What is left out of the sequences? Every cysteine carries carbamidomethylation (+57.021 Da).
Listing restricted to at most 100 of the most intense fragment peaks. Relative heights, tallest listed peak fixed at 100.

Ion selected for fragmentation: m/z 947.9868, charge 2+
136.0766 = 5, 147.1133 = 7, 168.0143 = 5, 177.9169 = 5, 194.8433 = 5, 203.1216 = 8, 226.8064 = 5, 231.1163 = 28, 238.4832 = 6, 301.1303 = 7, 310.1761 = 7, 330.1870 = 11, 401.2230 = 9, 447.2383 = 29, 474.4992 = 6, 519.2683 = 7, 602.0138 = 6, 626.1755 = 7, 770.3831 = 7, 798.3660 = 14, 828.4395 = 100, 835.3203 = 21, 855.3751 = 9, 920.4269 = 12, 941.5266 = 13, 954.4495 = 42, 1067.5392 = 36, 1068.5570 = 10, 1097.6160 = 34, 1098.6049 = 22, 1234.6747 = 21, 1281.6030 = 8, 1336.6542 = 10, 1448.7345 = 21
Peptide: MVVAMEHGVIPGNLHYK
Est. probability: 99%
Mods: none
Theoretical neutral mass: 1893.9593 Da
Error: -0.2 ppm
Matched intensity: 75%
Protein's organism: Trichoplusia ni
Measured neutral mass: 1893.959 Da
Residues the ladder does not order: M1-V2, M5-E6, P11-L14
Explained peaks: 136.0766: imm(Y), 147.1133: y1, 203.1216: a2, 231.1163: b2, 301.1303: int(HY), 310.1761: y2, 330.1870: b3, 401.2230: b4, 447.2383: y3, 519.2683: int(PGNLH), 798.3660: b7, 828.4395: y7, 855.3751: b8, 941.5266: y8, 954.4495: b9, 1067.5392: b10, 1097.6160: y10, 1234.6747: y11, 1448.7345: b14

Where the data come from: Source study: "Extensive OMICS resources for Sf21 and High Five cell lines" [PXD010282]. The study's record names Spodoptera frugiperda and Trichoplusia ni. Peptides were produced with trypsin as the protease. Processing: isotope clusters collapsed and converted to charge 1; other peaks left as measured.